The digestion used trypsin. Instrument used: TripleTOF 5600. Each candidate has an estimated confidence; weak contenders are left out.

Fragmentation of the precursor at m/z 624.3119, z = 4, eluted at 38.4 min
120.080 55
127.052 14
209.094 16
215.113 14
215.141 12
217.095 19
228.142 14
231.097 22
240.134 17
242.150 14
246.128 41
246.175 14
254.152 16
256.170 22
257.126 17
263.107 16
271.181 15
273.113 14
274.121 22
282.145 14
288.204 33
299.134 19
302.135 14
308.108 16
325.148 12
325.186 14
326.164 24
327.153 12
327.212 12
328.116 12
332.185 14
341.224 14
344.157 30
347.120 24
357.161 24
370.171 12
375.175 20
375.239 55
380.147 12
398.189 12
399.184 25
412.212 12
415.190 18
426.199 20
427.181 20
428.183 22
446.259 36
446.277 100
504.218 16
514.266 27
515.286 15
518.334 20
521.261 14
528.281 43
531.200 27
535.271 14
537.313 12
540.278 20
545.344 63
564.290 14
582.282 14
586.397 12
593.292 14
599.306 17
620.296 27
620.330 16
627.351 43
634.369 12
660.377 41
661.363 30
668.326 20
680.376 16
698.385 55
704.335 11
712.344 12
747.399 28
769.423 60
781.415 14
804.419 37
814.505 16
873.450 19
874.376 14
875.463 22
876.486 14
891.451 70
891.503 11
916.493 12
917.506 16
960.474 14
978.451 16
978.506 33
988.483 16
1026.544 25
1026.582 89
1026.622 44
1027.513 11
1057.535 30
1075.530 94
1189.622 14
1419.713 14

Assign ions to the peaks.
[(288.204, "y2 +IR"), (375.239, "y3 +S"), (446.277, "y4 +A"), (545.344, "y5 +V"), (660.377, "y6 +D"), (747.399, "y7 +S"), (804.419, "y8 +G"), (891.451, "y9 +S"), (978.506, "y10 +S"), (1075.530, "y11 +P"), (1026.544, "y20²⁺"), (514.266, "b6"), (627.351, "b7 +L"), (698.385, "b8 +A"), (769.423, "b9 +A"), (916.493, "b10 +F"), (1189.622, "b12 +C[+57.0215]L"), (1419.713, "b14 +TE"), (271.181, "y2-NH3"), (873.450, "y9-H2O"), (960.474, "y10-H2O"), (1057.535, "y11-H2O"), (240.134, "b3-H2O"), (426.199, "b5-NH3"), (680.376, "b8-H2O"), (215.141, "int(LT)"), (231.097, "int(TE)"), (246.128, "int(C[+57.0215]L-CO)"), (256.170, "int(ALA)"), (257.126, "int(GQA)"), (274.121, "int(C[+57.0215]L)"), (302.135, "int(SDV)"), (308.108, "int(FC[+57.0215])"), (344.157, "int(ASGQ)"), (347.120, "int(SGSD)"), (357.161, "int(C[+57.0215]LT-H2O)"), (375.175, "int(C[+57.0215]LT)"), (415.190, "int(TEPS)"), (504.218, "int(C[+57.0215]LTE)"), (531.200, "int(PSSGSD)"), (120.080, "immonium F")]

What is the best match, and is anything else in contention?
VASGQALAAFC[+57.0215]LTEPSSGSDVASIR
How sure: 99%